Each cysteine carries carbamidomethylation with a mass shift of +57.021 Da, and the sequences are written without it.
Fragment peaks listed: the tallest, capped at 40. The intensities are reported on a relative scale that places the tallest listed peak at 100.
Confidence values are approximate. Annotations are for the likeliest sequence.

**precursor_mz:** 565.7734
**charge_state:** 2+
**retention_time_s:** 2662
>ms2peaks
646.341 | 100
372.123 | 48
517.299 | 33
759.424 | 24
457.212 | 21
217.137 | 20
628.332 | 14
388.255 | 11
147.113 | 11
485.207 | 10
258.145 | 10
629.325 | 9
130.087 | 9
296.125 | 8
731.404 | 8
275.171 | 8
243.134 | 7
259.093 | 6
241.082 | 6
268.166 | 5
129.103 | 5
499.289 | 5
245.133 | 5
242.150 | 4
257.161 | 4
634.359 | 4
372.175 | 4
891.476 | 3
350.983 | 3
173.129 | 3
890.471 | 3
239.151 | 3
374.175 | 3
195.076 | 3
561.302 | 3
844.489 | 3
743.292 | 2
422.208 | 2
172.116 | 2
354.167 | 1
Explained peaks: 147.113 (y1), 275.171 (y2), 388.255 (y3), 517.299 (y4), 646.341 (y5), 759.424 (y6), 890.471 (y7), 241.082 (b2), 372.123 (b3), 485.207 (b4), 743.292 (b6), 129.103 (y1-H2O), 130.087 (y1-NH3), 257.161 (y2-H2O), 258.145 (y2-NH3), 499.289 (y4-H2O), 628.332 (y5-H2O), 457.212 (a4), 217.137 (internal MI-CO), 242.150 (internal LQ), 243.134 (internal IE), 245.133 (internal MI), 259.093 (internal EE), 354.167 (internal IEE-H2O), 372.175 (internal IEE), 374.175 (internal EMI), 891.476 (y7 isotope)
Possible identities:
1. (pyro)-QEMIEELQK - confident, 99%
Molecular formula: C48H79N11O18S
Precursor error: -0.2 ppm
Explained intensity: 87%
Cleavages seen: 7 of 8
Observed mass: 1129.532 Da

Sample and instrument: The material is from Homo sapiens. Cleaved with trypsin. Fragmentation was done with HCD.